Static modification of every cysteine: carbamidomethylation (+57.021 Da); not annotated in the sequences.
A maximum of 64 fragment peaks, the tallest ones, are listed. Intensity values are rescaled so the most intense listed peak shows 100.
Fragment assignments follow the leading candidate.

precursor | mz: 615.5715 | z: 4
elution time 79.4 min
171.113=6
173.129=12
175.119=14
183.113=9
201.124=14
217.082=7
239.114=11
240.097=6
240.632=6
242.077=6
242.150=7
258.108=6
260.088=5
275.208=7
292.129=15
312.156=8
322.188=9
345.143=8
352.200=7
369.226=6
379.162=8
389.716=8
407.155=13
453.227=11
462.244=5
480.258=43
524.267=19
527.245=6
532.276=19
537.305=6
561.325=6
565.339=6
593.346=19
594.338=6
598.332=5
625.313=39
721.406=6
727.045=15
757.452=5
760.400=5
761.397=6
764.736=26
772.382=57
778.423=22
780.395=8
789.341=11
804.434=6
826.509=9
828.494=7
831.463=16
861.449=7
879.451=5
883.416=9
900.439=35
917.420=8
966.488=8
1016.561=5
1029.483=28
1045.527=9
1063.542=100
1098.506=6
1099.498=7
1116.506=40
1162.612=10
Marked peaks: 275.208 (y2 +KK); 537.305 (y4 +FD); 780.395 (y6 +QD); 879.451 (y7 +V); 966.488 (y8 +S); 1063.542 (y9 +P); 532.276 (y9^2); 1162.612 (y10 +V); 239.114 (b2 +HT); 352.200 (b3 +L); 480.258 (b4 +Q); 240.632 (b4^2); 593.346 (b5 +L); 721.406 (b6 +Q); 778.423 (b7 +G); 389.716 (b7^2); 861.449 (y7-18); 1045.527 (y9-18); 462.244 (b4-18); 760.400 (b7-18); 761.397 (b7-17); 242.077 (int. DSG-18); 260.088 (int. DSG); 292.129 (int. SGF); 407.155 (int. DSGF); 527.245 (int. PSVQD)
Potential peptides: {"HTLQLQGLDSGFVPSVQDFDKK": "very strong, 99%"}
PTMs: none | Chemical formula: C110H171N29O35 | Explained intensity: 42% | Cleavages seen: 13 of 21 | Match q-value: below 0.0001 | Protein: Oxysterol-binding protein-related protein 9 (OSBPL9, Q96SU4) | Position in protein: 101-122 | Taxon: Homo sapiens | Precursor neutral mass: 2458.257 Da

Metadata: The sample originates from Homo sapiens. Recorded for this sample: material: anti-Flag immunoprecipitate from whole-cell lysate; extract: Flag affinity pull-down, SDS-PAGE gel bands. Enzymatic digestion was performed using trypsin. Acquired on Q Exactive HF with HCD.